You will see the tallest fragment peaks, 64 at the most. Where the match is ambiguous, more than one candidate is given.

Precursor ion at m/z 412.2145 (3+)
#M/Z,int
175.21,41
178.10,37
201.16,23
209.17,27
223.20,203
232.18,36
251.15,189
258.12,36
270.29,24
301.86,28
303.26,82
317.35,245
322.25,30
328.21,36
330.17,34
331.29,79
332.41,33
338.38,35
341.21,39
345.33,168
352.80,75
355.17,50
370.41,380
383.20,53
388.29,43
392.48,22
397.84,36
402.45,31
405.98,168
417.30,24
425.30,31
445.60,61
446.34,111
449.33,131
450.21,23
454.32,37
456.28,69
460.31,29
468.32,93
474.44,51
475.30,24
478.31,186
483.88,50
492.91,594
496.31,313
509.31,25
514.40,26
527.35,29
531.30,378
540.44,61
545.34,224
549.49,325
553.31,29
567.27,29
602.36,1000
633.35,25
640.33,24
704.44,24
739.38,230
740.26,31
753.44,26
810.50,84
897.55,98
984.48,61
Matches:
- HLSSAHAE(+57.02)LGR [0.75]
- something else [0.25]
Measured neutral mass: 1233.622 Da
Peak assignments: y1 at 175.21 | a2 at 223.20 | y2 at 232.18 | b2 at 251.15 | y5++ at 301.86 | b6++ at 317.35 | y3-NH3 at 328.21 | y3 at 345.33 | b7++ at 352.80 | y6++ at 370.41 | y7++ at 405.98 | b4 at 425.30 | y8++ at 449.33 | a5 at 468.32 | b5-H2O at 478.31 | y9++ at 492.91 | b5 at 496.31 | y4 at 531.30 | y10++ at 549.49 | y5 at 602.36 | b6 at 633.35 | b7 at 704.44 | y6 at 739.38 | y6 M+1 at 740.26 | y7 at 810.50 | y8 at 897.55 | y9 at 984.48

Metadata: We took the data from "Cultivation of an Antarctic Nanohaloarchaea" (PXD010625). Experimental condition: run type: fraction series; organism: Candidatus Nanohaloarchaeum antarcticus with Halorubrum lacusprofundi (enrichment co-culture); material: cells (whole cell protein extract); extract: SDS-PAGE gel slice, in-gel trypsin digest; fraction: gel slice below 52 kDa. enzyme=trypsin. For these measurements the instrument was Orbitrap Fusion Lumos. Fragments were measured at unit resolution, so match them within 0.5 m/z.